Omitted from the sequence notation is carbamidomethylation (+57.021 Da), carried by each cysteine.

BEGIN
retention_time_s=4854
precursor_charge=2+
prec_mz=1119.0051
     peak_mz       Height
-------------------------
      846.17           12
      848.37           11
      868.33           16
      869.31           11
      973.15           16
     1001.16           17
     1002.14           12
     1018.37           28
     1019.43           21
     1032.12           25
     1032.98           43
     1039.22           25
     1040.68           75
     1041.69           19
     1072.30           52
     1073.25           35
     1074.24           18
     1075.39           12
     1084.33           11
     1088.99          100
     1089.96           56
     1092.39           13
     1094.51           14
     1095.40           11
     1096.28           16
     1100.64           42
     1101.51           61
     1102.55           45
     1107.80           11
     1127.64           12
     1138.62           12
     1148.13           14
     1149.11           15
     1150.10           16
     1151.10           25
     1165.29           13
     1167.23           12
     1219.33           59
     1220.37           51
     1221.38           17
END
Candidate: INNMDVTMVFPEPWCMPR (low, 60%); alternatively something unlisted (low, 40%)
Fragment annotation:
- y9, 1219.33
- y8, 1072.30
- y9 M+1, 1220.37
- y8 M+1, 1073.25
- b9, 1018.37
- b9 M+1, 1019.43
- b10, 1165.29
- y6, 846.17

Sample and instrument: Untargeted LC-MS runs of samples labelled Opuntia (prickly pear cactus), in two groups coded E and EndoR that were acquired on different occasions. Peptides were produced with trypsin as the protease. Fragmentation method: CID. Expect fragment mass errors of up to 0.5 m/z.